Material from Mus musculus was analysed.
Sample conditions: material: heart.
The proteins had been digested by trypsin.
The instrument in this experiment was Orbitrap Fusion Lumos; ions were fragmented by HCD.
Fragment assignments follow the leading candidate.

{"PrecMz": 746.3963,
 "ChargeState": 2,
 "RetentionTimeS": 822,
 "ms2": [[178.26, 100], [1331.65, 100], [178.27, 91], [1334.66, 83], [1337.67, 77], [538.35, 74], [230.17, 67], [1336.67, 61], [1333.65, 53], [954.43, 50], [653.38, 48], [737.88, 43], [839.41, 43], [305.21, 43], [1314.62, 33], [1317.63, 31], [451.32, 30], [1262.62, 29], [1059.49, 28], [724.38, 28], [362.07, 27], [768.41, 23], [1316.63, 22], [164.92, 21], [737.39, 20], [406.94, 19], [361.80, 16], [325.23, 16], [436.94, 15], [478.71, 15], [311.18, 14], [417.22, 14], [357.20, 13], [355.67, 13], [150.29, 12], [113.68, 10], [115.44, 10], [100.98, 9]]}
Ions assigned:
intact tag: 305.21
y1: 451.32
y2: 538.35
y3: 653.38
b3: 724.38
precursor-H2O(2+): 737.39
precursor-NH3(2+): 737.88
y4: 768.41
b4: 839.41
b5: 954.43
Proposed sequence: C(cam)MK(tmtpro)DDSK(tmtpro), highly likely
Elemental formula: C49[13C]14H108N12[15N]4O20S2
Theoretical neutral mass: 1490.7718 Da
Matched intensity: 29%
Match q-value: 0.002
Protein: Troponin C, slow skeletal and cardiac muscles (Tnnc1, P19123)
Location: 84-90
Organism: Mus musculus
Observed mass: 1490.778 Da
Residues whose order the peaks leave open: C1-K3